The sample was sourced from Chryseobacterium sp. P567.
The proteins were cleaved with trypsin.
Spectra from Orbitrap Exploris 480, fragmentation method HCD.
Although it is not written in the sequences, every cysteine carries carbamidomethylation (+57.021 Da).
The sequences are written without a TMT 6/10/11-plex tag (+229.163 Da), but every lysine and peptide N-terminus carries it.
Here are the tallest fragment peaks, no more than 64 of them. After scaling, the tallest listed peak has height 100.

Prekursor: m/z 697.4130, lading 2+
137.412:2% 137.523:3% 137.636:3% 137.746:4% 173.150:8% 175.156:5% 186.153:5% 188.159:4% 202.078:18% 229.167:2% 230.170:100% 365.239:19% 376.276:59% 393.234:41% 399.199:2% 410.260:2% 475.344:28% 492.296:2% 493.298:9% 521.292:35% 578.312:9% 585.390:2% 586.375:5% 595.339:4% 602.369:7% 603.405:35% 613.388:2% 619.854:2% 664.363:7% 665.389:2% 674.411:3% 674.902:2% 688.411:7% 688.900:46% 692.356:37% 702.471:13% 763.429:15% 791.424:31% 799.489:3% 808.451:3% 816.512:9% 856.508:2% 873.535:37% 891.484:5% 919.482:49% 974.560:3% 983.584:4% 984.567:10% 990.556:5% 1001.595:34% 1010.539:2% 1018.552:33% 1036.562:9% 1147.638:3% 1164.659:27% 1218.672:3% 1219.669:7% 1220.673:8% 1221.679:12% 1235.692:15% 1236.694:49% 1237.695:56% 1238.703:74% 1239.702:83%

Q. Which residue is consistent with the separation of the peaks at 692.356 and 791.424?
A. They sit 99.068 apart, and that matches valine (V) (residue mass 99.068).

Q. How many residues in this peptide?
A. 8 residues long.

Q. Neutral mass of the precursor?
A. Taking the proton mass 1.00728 off the m/z and then multiplying by 2 gives 1392.811 Da.

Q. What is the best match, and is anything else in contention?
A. YQGNVQVK, 0.99

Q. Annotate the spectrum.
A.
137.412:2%[?] 137.523:3%[?] 137.636:3%[?] 137.746:4%[?] 173.150:8%[?] 175.156:5%[?] 186.153:5%[?] 188.159:4%[?] 202.078:18%[?] 229.167:2%[?] 230.170:100%[whole tag] 365.239:19%[a1] 376.276:59%[y1] 393.234:41%[b1] 399.199:2%[internal-QGNV] 410.260:2%[?] 475.344:28%[y2] 492.296:2%[?] 493.298:9%[a2] 521.292:35%[b2] 578.312:9%[b3] 585.390:2%[y3-18] 586.375:5%[y3-17] 595.339:4%[?] 602.369:7%[?] 603.405:35%[y3] 613.388:2%[?] 619.854:2%[?] 664.363:7%[a4] 665.389:2%[?] 674.411:3%[?] 674.902:2%[?] 688.411:7%[p-18^2] 688.900:46%[p-17^2] 692.356:37%[b4] 702.471:13%[y4] 763.429:15%[a5] 791.424:31%[b5] 799.489:3%[y5-17] 808.451:3%[?] 816.512:9%[y5] 856.508:2%[y6-17] 873.535:37%[y6] 891.484:5%[a6] 919.482:49%[b6] 974.560:3%[?] 983.584:4%[?] 984.567:10%[y7-17] 990.556:5%[a7] 1001.595:34%[y7] 1010.539:2%[?] 1018.552:33%[b7] 1036.562:9%[?] 1147.638:3%[?] 1164.659:27%[?] 1218.672:3%[?] 1219.669:7%[?] 1220.673:8%[?] 1221.679:12%[?] 1235.692:15%[?] 1236.694:49%[?] 1237.695:56%[?] 1238.703:74%[?] 1239.702:83%[?]

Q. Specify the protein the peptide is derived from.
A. Protease (AOB46_14925, A0A0N0IV89, Chryseobacterium indologenes), residues 487 to 494; it is shared, with other genes numbering 1.

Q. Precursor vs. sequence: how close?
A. Referenced to the computed m/z of 697.4138, the error is -1.2 ppm.

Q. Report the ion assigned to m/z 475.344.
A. The peak at m/z 475.344 is the ion y2, which here means the last 2 residues (VK), charge 1+.